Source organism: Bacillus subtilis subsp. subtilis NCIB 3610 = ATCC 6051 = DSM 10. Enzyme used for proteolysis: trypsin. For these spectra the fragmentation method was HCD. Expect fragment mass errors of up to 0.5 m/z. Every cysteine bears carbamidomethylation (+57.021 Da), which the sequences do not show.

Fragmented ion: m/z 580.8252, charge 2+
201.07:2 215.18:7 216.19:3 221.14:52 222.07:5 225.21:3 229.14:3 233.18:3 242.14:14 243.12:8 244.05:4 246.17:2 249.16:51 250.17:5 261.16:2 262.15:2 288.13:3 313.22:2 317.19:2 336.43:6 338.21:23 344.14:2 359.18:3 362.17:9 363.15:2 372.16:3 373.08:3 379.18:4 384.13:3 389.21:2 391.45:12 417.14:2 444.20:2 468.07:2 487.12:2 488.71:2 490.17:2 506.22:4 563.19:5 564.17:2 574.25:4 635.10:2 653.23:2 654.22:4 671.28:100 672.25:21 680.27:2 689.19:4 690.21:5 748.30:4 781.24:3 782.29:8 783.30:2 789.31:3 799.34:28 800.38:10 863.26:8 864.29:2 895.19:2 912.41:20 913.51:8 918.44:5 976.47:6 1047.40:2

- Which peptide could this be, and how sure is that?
  1. TFIQPSQALR, probability 99%

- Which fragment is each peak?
  y2 (288.13) | y3 (359.18) | y5 (574.25) | y6 (671.28) | y7 (799.34) | y8 (912.41) | b2 (249.16) | b3 (362.17) | b4 (490.17) | y6-NH3 (654.22) | y7-NH3 (782.29) | b3-H2O (344.14) | a2 (221.14) | b3 isotope (363.15) | y6 isotope (672.25) | y7-NH3 isotope (783.30) | y7 isotope (800.38) | y8 isotope (913.51)

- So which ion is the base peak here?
  m/z 671.28 is identified as y6, representing the last 6 residues (PSQALR), charge 1+.